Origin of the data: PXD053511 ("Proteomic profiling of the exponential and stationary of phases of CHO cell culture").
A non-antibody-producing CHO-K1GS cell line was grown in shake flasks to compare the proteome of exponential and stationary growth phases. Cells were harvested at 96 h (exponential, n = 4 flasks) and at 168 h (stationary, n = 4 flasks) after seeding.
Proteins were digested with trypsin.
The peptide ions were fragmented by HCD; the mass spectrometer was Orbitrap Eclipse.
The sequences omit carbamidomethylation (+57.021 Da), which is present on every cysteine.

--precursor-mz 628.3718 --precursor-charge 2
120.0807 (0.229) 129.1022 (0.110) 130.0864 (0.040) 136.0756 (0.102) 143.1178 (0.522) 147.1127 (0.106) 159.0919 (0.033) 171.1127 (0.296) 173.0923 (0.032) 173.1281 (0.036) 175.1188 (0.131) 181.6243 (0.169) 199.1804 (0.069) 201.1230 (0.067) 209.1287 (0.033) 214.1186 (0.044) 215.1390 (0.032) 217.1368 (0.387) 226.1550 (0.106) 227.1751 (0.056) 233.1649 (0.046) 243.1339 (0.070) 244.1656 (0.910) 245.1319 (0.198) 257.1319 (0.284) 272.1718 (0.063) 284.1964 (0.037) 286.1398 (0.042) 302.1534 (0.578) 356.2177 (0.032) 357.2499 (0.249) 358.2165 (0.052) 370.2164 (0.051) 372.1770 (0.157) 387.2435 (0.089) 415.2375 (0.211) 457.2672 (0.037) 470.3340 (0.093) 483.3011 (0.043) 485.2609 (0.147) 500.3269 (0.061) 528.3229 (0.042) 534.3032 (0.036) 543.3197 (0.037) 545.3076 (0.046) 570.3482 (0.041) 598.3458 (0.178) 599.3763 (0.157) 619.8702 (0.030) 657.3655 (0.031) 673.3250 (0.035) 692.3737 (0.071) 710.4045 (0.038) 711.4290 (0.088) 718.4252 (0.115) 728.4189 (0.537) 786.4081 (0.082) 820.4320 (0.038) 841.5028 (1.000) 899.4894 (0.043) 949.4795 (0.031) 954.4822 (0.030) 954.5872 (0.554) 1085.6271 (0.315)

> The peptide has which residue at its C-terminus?
Lysine, i.e. K.

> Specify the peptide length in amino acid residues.
11 residues.

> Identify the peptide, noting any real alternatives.
GIMLLEELLPK
Est. probability: 99%

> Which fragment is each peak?
129.1022,y1-H2O
130.0864,y1-NH3
143.1178,a2
147.1127,y1
171.1127,b2
199.1804,internal LL-CO
215.1390,internal LE-CO
217.1368,internal IM-CO
226.1550,y2-H2O
227.1751,internal LL
243.1339,internal LE
244.1656,y2
245.1319,internal IM
302.1534,b3
356.2177,internal LLE
357.2499,y3
358.2165,internal IML
372.1770,internal LEE
387.2435,a4
415.2375,b4
470.3340,y4
485.2609,internal LLEE
500.3269,a5
528.3229,b5
543.3197,y9++
599.3763,y5
657.3655,b6
710.4045,y6-H2O
728.4189,y6
786.4081,b7
841.5028,y7
899.4894,b8
954.5872,y8
1085.6271,y9

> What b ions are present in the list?
b2, b3, b4, b5, b6, b7 and b8.

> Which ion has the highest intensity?
m/z 841.5028 corresponds to y7, i.e. the last 7 residues (LEELLPK), charge 1+.

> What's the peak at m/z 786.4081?
At m/z 786.4081 the ion is b7, which denotes the first 7 residues (GIMLLEE), charge 1+.

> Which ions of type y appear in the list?
y1, y2, y3, y4, y5, y6, y7, y8 and y9.